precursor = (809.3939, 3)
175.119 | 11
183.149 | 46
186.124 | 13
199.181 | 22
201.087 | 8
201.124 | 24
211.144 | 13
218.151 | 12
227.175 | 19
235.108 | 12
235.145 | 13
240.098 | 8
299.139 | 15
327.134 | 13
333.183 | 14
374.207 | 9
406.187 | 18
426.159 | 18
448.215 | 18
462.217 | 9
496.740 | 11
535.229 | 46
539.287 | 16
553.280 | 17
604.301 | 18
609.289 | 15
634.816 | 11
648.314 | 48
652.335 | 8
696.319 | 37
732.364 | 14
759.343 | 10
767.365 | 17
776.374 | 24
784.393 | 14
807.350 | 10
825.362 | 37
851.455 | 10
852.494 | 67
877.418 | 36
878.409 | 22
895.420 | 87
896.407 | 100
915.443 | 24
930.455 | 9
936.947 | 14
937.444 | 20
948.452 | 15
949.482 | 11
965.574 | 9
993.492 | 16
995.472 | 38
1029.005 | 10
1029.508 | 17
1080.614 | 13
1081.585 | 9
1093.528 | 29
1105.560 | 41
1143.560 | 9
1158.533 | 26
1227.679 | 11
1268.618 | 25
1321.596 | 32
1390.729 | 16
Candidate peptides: {"YPITEYQPIYYVAESFEDAK": "highly likely, 90%"}
Molecular formula: C115H160N22O36
Theoretical neutral mass: 2425.1366 Da
Precursor error: +9.6 ppm
Explained intensity: 53%
Cleavages seen: 14 of 19
Protein match: phenylalanine 4-monooxygenase (PSYICH_LOCUS2991, A0A9P0G8Q8)
Measured neutral mass: 2425.160 Da
Peaks accounted for: 218.15: y2 +AK; 333.18: y3 +D; 462.22: y4 +E; 609.29: y5 +F; 696.32: y6 +S; 825.36: y7 +E; 896.41: y8 +A; 995.47: y9 +V; 1158.53: y10 +Y; 1321.60: y11 +Y; 374.21: b3 +YPI; 604.30: b5 +TE; 767.37: b6 +Y; 895.42: b7 +Q; 1105.56: b9 +PI; 1268.62: b10 +Y; 201.12: y2-17; 807.35: y7-18; 877.42: b7-18; 878.41: b7-17; 183.15: int(PI-28); 201.09: int(AE); 211.14: int(PI); 235.11: int(SF); 299.14: int(YY-28); 327.13: int(YY); 539.29: int(IYYV)

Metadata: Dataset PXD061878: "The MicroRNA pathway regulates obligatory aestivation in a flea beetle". Organism of origin: Psylliodes chrysocephalus. Recorded for this sample: material: whole body, adult females (pool of 4). Protease used: trypsin. Tandem mass spectra were obtained on Q Exactive by means of HCD fragmentation.